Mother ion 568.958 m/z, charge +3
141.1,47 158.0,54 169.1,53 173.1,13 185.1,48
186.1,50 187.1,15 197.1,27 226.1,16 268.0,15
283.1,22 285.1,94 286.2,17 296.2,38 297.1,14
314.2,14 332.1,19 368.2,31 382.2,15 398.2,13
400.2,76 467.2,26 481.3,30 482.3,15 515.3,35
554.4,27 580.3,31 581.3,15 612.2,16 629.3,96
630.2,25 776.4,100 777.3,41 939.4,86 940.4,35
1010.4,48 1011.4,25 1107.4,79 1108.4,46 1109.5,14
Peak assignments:
ion	m/z
y1 +R[+10.0083]	185.1
y3 +SQ	400.2
y4 +D	515.3
y5 +N	629.3
y6 +F	776.4
y7 +Y	939.4
y8 +A	1010.4
y9 +P	1107.4
y9 2+	554.4
b2 +NA	186.1
b3 +V	285.1
b4 +I	398.2
y2-NH3	296.2
y3-H2O	382.2
y5-NH3	612.2
b3-NH3	268.0
b5-H2O	481.3
b6-H2O	580.3
a2	158.0
y5 isotope	630.2
y6 isotope	777.3
y7 isotope	940.4
y8 isotope	1011.4
y9 isotope	1108.4
Top hit: NAVITVPAYFNDSQR[+10.0083]
Conf.: very high, 99%
Mods: a heavy SILAC label on R15
Theoretical neutral mass: 1703.8507 Da
Intensity explained: 76%
Neutral mass: 1703.852 Da

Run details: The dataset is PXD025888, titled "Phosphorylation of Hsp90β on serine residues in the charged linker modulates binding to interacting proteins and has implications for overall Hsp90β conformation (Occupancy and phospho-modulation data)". The biological source of the sample is Homo sapiens. Which instrument? Orbitrap Fusion. Low-resolution MS/MS; allow 0.5 m/z on fragment masses.